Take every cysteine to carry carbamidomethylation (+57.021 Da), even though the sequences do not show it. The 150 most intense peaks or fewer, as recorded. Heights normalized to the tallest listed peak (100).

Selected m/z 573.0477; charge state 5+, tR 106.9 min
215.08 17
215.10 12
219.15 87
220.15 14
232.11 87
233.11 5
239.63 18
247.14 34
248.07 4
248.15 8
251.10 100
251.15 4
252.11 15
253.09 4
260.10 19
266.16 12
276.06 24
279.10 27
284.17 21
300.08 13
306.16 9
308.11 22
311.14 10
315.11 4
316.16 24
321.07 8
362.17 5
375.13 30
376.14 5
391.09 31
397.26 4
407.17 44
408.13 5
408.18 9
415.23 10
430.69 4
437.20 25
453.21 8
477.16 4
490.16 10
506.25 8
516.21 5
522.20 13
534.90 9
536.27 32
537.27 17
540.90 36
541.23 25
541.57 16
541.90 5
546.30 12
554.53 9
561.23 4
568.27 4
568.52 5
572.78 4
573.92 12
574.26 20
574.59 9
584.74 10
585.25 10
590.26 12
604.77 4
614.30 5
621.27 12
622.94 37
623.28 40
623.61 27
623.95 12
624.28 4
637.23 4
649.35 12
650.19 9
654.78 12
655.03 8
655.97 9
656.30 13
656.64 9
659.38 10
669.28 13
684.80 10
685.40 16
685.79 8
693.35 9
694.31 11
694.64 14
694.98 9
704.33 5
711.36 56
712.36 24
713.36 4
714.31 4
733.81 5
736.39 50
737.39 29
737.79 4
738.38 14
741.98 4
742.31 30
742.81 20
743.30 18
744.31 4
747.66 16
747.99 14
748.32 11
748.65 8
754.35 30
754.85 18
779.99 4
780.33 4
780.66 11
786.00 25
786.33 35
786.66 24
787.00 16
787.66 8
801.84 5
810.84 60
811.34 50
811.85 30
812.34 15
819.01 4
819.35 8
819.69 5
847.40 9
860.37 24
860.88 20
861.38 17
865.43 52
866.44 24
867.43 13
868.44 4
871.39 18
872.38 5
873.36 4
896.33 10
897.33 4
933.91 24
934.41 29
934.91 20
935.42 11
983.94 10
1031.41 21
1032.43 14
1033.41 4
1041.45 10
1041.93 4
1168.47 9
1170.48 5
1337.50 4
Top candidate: VFCVDCDVFVHDSLHCCPGCIHK
P(correct): 99%
Precursor error: +0.3 ppm
Share of listed intensity explained: 54%
Labelled peaks:
- 219.15: a2
- 220.15: a2 isotope
- 247.14: b2
- 248.15: b2 isotope
- 266.16: y2-H2O
- 284.17: y2
- 315.11: int(CPG)
- 362.17: int(DVF)
- 375.13: int(CVD)
- 376.14: int(CVD) isotope
- 391.09: int(DCD)
- 397.26: y3
- 407.17: b3
- 408.18: b3 isotope
- 453.21: int(HDSL)
- 490.16: int(VDCD)
- 506.25: b4
- 516.21: y8 2+
- 522.20: int(FCVD)
- 540.90: y13 3+
- 541.23: y13 3+ isotope
- 541.57: y13 3+ 2nd isotope
- 541.90: y13 3+ 3rd isotope
- 584.74: y9 2+
- 585.25: y9 2+ isotope
- 614.30: y5
- 621.27: b5
- 622.94: y15 3+
- 623.28: y15 3+ isotope
- 623.61: y15 3+ 2nd isotope
- 623.95: y15 3+ 3rd isotope
- 655.97: y16 3+
- 656.30: y16 3+ isotope
- 656.64: y16 3+ 2nd isotope
- 684.80: y11 2+
- 694.31: y17 3+
- 694.64: y17 3+ isotope
- 694.98: y17 3+ 2nd isotope
- 711.36: y6
- 712.36: y6 isotope
- 733.81: y12-NH3 2+
- 742.31: y12 2+
- 742.81: y12 2+ isotope
- 747.66: y18 3+
- 786.00: y19 3+
- 786.33: y19 3+ isotope
- 786.66: y19 3+ 2nd isotope
- 787.00: y19 3+ 3rd isotope
- 801.84: y13-H2O 2+
- 810.84: y13 2+
- 811.34: y13 2+ isotope
- 811.85: y13 2+ 2nd isotope
- 812.34: y13 2+ 3rd isotope
- 819.01: y20 3+
- 819.35: y20 3+ isotope
- 819.69: y20 3+ 2nd isotope
- 860.37: y14 2+
- 860.88: y14 2+ isotope
- 861.38: y14 2+ 2nd isotope
- 871.39: y7
- 896.33: b7
- 897.33: b7 isotope
- 933.91: y15 2+
- 934.41: y15 2+ isotope
- 934.91: y15 2+ 2nd isotope
- 935.42: y15 2+ 3rd isotope
- 1031.41: y8
- 1032.43: y17-NH3 2+
- 1168.47: y9
Likely also present: DYESLVMMR/2 at m/z 572.26, with b2 279.10, y2 306.16, y3 437.20, y4 536.27, y5 649.35, y6 736.39, y7 865.43

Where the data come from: Source organism: Homo sapiens. The sample: strain: K562; treatment: none (nuclear proteome); extract: nuclear extract, FASP digest; method: label-free, SAX fractionation; fraction: SAX pH 5. Peptides were fragmented with HCD.